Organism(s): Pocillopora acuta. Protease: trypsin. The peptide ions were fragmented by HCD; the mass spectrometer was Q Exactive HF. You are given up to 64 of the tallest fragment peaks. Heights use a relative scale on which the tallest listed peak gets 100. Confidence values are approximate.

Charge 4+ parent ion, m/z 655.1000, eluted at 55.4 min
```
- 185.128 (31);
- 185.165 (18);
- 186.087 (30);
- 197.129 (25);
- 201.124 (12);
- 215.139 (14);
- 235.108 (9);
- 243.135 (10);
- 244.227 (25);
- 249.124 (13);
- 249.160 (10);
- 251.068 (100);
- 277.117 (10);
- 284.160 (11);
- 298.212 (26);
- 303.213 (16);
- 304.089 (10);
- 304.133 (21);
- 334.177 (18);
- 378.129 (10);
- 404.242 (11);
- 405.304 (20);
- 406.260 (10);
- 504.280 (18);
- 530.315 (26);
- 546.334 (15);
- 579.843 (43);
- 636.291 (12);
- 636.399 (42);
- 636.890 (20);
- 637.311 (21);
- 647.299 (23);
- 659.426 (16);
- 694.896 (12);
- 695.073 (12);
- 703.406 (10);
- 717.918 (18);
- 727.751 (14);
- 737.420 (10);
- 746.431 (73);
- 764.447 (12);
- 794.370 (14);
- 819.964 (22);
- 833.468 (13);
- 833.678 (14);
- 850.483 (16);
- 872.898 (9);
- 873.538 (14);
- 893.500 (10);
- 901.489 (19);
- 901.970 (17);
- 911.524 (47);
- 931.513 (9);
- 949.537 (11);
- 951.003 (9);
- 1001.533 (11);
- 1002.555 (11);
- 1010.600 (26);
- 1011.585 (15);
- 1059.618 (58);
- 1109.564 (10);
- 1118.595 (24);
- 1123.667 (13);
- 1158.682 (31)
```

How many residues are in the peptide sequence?
The peptide is 23 residues long.

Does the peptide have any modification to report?
The answer is no.

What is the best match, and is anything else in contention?
1) GQPVSFTDFFGYLVGETILKDRK (prob. 0.99)

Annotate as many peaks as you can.
m/z 186.087: b2
m/z 284.160: PVS internal
m/z 303.213: y2
m/z 334.177: VSF internal
m/z 530.315: y9(2+)
m/z 546.334: y4
m/z 579.843: y10(2+)
m/z 647.299: PVSFTD internal
m/z 659.426: y5
m/z 717.918: y12(2+)
m/z 737.420: y13-H2O(2+)
m/z 746.431: y13(2+)
m/z 819.964: y14(2+)
m/z 873.538: y7
m/z 893.500: y15(2+)
m/z 951.003: y16(2+)
m/z 1001.533: y17(2+)
m/z 1059.618: y9
m/z 1109.564: y19-H2O(2+)
m/z 1118.595: y19(2+)
m/z 1158.682: y10

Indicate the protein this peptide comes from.
PLA2c domain-containing protein (PMEA_00008844, A0AAU9WQG0, Pocillopora meandrina), residues 73 to 95.

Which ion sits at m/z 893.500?
m/z 893.500, ion y15(2+), the last 15 residues (FFGYLVGETILKDRK), charge 2+.

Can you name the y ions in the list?
y2, y4, y5, y7, y9, y10, y12, y13, y14, y15, y16, y17 and y19.

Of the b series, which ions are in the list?
b2.